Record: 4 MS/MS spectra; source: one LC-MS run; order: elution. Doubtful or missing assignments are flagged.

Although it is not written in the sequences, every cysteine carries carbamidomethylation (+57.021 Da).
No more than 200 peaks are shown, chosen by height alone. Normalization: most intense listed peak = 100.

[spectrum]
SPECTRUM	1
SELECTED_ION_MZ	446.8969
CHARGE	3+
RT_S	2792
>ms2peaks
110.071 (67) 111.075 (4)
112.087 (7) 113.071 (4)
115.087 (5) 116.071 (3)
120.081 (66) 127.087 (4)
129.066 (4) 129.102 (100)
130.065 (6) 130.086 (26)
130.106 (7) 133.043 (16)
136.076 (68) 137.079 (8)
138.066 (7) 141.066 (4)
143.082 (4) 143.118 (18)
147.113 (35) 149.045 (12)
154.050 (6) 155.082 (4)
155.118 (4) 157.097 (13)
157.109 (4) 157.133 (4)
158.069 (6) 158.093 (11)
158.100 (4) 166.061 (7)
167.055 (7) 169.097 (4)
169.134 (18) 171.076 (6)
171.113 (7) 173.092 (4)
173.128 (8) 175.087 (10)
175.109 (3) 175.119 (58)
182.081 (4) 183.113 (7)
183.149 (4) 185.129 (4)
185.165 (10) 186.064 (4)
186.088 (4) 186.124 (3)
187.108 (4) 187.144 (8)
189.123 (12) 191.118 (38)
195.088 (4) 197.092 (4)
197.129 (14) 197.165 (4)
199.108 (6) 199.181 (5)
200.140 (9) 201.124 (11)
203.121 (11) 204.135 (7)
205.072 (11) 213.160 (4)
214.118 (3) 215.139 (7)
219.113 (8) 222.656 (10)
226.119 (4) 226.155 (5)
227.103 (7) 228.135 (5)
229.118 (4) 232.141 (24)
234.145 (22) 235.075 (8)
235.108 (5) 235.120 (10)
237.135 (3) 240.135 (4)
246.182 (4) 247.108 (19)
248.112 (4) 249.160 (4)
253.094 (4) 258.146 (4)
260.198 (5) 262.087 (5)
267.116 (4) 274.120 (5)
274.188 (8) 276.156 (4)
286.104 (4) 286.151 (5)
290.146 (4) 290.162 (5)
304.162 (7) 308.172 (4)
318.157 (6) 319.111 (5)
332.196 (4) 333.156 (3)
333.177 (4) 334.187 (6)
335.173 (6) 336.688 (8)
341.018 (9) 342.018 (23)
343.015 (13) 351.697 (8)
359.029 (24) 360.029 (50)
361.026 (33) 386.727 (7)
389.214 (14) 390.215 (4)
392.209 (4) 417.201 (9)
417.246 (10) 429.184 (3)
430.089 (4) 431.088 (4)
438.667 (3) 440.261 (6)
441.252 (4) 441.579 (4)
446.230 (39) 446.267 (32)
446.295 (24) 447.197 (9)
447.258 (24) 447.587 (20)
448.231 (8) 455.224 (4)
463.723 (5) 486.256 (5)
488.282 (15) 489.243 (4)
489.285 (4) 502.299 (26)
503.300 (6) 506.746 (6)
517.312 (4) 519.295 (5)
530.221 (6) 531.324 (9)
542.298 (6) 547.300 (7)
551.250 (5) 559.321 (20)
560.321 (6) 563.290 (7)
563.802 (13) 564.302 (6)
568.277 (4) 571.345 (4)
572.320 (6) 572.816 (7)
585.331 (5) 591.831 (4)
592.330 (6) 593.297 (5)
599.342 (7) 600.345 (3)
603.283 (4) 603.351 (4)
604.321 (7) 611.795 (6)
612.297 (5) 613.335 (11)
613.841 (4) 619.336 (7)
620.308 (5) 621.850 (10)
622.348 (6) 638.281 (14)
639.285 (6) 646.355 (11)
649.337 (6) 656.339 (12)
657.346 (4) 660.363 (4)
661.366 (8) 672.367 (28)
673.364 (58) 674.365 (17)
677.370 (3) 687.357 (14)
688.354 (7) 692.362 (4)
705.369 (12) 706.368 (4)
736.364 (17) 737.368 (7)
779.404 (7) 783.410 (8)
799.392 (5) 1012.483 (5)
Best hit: VNLNDHDTGVRV
Confidence in the match: 65%
Matched peaks: 274.19 = y2, 531.32 = y5, 646.36 = y6, 783.41 = y7, 392.21 = y7++, 1012.48 = y9, 506.75 = y9++, 563.29 = y10++, 620.31 = y11++, 214.12 = b2, 441.25 = b4, 611.80 = y11-NH3++, 197.09 = b2-NH3, 186.12 = a2, 110.07 = immonium H, 112.09 = immonium R-NH3, 111.08 = immonium H isotope, 612.30 = y11-NH3++ isotope

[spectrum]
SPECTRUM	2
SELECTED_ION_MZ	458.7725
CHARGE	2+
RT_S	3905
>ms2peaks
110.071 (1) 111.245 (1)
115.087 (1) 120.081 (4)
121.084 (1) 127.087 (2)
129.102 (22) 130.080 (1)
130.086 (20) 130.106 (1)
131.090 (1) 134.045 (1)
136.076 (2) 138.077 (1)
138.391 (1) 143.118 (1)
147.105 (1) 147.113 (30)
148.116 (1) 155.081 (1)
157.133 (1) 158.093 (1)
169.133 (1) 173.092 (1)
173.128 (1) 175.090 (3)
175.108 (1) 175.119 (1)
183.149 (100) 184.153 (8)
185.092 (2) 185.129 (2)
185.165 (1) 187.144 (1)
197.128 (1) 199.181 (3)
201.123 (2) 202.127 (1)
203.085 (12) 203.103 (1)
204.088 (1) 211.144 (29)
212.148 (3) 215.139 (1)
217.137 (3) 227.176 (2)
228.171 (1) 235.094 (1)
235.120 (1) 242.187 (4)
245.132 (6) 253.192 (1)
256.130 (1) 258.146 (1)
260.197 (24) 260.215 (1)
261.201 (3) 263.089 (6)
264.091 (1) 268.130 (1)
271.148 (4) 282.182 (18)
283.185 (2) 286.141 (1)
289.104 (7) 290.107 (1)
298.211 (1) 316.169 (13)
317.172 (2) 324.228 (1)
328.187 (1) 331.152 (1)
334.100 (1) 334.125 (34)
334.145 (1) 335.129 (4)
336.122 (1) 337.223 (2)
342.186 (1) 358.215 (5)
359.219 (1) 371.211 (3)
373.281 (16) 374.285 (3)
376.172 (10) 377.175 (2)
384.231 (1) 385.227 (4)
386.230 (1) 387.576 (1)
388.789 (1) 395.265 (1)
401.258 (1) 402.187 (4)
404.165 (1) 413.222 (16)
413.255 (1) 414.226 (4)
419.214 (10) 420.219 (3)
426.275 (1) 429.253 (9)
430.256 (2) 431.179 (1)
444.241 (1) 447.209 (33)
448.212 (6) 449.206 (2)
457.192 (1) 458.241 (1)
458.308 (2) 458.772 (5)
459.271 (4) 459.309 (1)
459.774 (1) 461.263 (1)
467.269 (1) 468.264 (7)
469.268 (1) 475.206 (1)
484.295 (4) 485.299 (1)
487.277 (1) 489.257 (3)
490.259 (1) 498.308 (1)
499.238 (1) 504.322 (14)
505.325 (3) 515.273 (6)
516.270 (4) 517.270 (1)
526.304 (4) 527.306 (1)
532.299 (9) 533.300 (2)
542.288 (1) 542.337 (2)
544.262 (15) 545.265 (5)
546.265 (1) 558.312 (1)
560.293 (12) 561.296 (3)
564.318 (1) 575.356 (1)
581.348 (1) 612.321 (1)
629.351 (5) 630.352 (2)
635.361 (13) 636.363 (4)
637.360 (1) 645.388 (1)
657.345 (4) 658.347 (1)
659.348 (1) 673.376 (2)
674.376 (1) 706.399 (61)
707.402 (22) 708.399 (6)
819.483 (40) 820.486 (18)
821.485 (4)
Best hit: PLAMMLLK
Confidence in the match: 99%
Chemical formula: C42H77N9O9S2 | Error: +2.0 ppm | Protein match: Bifunctional protein FolD (folD, A0A857DF67)
Matched peaks: 147.11 = y1, 260.20 = y2, 373.28 = y3, 504.32 = y4, 635.36 = y5, 706.40 = y6, 819.48 = y7, 211.14 = b2, 282.18 = b3, 413.22 = b4, 544.26 = b5, 657.35 = b6, 129.10 = y1-H2O, 130.09 = y1-NH3, 242.19 = y2-H2O, 183.15 = a2, 385.23 = a4, 516.27 = a5, 629.35 = a6, 458.77 = precursor++, 157.13 = int(LA-CO), 175.09 = int(AM-CO), 185.13 = int(LA), 199.18 = int(LL-CO), 203.09 = int(AM), 217.14 = int(ML-CO), 227.18 = int(LL), 235.09 = int(MM-CO), 245.13 = int(ML), 263.09 = int(MM), 316.17 = int(LAM), 334.13 = int(AMM), 358.22 = int(MLL), 376.17 = int(MML), 447.21 = int(LAMM), 489.26 = int(MMLL), 130.11 = y1-H2O isotope, 131.09 = y1-NH3 isotope, 148.12 = y1 isotope, 184.15 = a2 isotope, 204.09 = int(AM) isotope, 212.15 = b2 isotope, 261.20 = y2 isotope, 264.09 = int(MM) isotope, 283.19 = b3 isotope, 317.17 = int(LAM) isotope, 335.13 = int(AMM) isotope, 359.22 = int(MLL) isotope, 374.29 = y3 isotope, 377.18 = int(MML) isotope, 386.23 = a4 isotope, 414.23 = b4 isotope, 448.21 = int(LAMM) isotope, 459.27 = precursor++ isotope, 459.77 = precursor++ 2nd isotope, 490.26 = int(MMLL) isotope, 505.33 = y4 isotope, 517.27 = a5 isotope, 545.27 = b5 isotope, 546.27 = b5 2nd isotope, 630.35 = a6 isotope, 636.36 = y5 isotope, 658.35 = b6 isotope, 659.35 = b6 2nd isotope, 707.40 = y6 isotope, 708.40 = y6 2nd isotope, 820.49 = y7 isotope, 821.49 = y7 2nd isotope

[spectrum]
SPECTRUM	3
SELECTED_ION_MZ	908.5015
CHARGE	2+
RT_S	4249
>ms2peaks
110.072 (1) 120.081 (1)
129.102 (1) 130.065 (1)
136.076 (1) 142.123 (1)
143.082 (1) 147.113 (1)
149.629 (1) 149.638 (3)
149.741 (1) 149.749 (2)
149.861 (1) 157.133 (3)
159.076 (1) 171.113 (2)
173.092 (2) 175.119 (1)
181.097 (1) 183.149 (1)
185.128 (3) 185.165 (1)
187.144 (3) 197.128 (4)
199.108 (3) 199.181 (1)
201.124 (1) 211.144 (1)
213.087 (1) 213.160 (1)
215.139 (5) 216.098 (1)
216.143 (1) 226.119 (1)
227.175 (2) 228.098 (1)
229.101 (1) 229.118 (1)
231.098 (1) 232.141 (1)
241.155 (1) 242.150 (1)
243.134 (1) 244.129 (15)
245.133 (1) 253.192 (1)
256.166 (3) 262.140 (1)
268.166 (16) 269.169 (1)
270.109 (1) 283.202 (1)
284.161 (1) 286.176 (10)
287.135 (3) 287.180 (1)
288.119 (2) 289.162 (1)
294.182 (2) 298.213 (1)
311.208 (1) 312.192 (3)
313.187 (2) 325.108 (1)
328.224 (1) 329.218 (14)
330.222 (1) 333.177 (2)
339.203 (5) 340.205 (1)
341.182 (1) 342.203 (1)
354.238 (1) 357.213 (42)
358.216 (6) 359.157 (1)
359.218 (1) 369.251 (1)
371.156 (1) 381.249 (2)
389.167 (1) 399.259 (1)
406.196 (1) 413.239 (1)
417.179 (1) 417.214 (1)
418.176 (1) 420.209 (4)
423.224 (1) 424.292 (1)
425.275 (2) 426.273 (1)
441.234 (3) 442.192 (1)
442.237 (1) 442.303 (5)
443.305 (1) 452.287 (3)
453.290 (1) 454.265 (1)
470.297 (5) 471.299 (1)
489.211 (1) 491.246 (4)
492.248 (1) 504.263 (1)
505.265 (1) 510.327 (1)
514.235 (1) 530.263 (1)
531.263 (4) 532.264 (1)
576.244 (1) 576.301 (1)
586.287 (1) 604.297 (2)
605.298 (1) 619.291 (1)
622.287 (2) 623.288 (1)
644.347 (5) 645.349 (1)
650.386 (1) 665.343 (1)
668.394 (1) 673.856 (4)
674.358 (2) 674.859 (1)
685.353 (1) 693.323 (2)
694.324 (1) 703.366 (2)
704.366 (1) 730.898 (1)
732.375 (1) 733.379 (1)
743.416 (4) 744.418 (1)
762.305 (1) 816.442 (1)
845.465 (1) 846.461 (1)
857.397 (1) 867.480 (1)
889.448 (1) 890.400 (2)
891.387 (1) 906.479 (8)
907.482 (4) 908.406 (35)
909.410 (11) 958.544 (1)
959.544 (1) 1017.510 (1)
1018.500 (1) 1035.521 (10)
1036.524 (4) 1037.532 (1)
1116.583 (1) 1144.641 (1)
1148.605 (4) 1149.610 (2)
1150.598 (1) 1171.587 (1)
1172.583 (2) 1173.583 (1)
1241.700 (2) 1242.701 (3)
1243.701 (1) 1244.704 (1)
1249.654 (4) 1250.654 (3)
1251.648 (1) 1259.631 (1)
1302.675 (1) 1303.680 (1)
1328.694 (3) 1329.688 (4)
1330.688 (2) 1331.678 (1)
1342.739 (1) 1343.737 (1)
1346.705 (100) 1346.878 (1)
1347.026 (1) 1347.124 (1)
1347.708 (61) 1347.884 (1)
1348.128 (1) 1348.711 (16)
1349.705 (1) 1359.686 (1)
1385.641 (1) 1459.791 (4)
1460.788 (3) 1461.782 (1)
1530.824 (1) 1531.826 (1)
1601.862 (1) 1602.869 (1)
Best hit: unassigned

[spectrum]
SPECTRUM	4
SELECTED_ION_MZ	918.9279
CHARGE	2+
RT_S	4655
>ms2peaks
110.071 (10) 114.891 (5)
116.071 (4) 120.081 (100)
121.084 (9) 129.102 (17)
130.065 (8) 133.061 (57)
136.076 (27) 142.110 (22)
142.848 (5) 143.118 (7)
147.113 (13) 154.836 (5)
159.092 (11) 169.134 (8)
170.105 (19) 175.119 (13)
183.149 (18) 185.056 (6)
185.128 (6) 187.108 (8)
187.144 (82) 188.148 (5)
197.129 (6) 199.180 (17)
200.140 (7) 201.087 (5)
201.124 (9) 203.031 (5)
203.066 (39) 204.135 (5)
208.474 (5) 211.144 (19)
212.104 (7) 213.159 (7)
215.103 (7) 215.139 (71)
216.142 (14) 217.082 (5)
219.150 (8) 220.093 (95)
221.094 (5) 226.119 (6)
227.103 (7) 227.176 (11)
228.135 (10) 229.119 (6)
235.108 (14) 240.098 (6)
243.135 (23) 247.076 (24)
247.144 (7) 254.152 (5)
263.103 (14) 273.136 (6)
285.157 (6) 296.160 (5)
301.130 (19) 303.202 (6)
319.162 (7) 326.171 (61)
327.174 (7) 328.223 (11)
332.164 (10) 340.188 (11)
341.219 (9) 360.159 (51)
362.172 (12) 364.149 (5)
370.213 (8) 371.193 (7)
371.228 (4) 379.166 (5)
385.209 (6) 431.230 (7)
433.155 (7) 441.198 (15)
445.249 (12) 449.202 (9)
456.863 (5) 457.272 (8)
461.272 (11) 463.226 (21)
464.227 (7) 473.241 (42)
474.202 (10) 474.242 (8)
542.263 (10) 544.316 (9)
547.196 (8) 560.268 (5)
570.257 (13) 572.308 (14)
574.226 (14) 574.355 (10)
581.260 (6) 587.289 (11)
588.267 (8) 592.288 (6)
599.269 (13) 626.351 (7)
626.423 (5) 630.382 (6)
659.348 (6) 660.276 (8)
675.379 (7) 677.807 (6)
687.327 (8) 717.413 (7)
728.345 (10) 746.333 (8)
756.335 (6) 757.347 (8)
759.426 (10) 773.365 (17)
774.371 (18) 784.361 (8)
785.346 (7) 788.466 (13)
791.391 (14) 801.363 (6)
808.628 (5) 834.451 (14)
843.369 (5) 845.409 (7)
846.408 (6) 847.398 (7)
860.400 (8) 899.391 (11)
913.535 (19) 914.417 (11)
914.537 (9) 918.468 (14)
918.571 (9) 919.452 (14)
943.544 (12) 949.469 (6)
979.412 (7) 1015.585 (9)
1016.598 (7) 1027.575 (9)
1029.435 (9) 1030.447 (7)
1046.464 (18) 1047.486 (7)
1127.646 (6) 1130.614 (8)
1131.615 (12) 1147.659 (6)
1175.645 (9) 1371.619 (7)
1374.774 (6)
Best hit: MDIINWSADPIDFVSN
Confidence in the match: 99%
Chemical formula: C82H121N19O27S | Error: +0.7 ppm | Protein match: Transcription termination/antitermination protein NusA (nusA, A0A857DFZ6)
Matched peaks: 133.06 = y1, 220.09 = y2, 319.16 = y3, 581.26 = y5, 791.39 = y7, 247.08 = b2, 360.16 = b3, 473.24 = b4, 587.29 = b5, 773.37 = b6, 860.40 = b7, 1046.46 = b9, 1371.62 = b12, 203.07 = y2-NH3, 449.20 = y4-NH3, 774.37 = y7-NH3, 570.26 = b5-NH3, 756.34 = b6-NH3, 843.37 = b7-NH3, 914.42 = b8-NH3, 1029.44 = b9-NH3, 332.16 = a3, 445.25 = a4, 326.17 = int(DPI), 341.22 = int(IIN), 362.17 = int(DFV), 441.20 = int(DPID), 572.31 = int(PIDFV), 120.08 = immonium F, 159.09 = immonium W, 121.08 = immonium F isotope, 221.09 = y2 isotope, 327.17 = int(DPI) isotope, 474.24 = b4 isotope, 1030.45 = b9-NH3 isotope

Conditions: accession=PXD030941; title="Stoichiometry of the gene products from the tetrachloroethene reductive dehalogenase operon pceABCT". The sample under study is from Dehalobacter restrictus. Digestion enzyme: trypsin. Peptides were fragmented with HCD and the spectra were recorded on Orbitrap Exploris 480.